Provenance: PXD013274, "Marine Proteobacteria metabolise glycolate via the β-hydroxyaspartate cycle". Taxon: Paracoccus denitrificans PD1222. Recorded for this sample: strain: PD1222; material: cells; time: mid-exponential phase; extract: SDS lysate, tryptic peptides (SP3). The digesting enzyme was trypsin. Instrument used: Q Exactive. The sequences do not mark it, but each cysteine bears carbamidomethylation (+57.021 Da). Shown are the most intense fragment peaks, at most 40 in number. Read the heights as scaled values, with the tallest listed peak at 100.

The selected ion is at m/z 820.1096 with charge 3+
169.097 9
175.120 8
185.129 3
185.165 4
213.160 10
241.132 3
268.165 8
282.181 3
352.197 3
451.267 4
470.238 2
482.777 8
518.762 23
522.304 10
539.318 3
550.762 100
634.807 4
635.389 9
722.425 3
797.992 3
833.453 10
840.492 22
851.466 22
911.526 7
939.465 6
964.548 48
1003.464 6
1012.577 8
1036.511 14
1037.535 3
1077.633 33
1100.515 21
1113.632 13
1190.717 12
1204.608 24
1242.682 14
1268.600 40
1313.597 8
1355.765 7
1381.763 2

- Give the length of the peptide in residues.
  A total of 23 residues.

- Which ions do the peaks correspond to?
  169.097 [PA internal], 175.120 [y1], 185.129 [AL internal], 282.181 [IPA internal], 352.197 [b3], 451.267 [b4], 482.777 [b9(2+)], 518.762 [y10-CH4SO(2+)], 522.304 [b5], 539.318 [b10(2+)], 550.762 [y10(2+)], 634.807 [y12(2+)], 635.389 [b6], 722.425 [b7], 833.453 [b8-H2O], 851.466 [b8], 939.465 [y9-CH4SO], 964.548 [b9], 1003.464 [y9], 1077.633 [b10], 1100.515 [y10], 1190.717 [b11], 1204.608 [y12-CH4SO], 1268.600 [y12]

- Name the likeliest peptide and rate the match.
  ITHVALSELIIPAPPGQEAQAM(+15.99)R
Match probability: 0.98
Likely co-fragmented peptide: VSVLETTAPQVLLDR, 2+, precursor 820.96. Ions: 840.492 [y7], 911.526 [y8], 1012.577 [y9], 1113.632 [y10]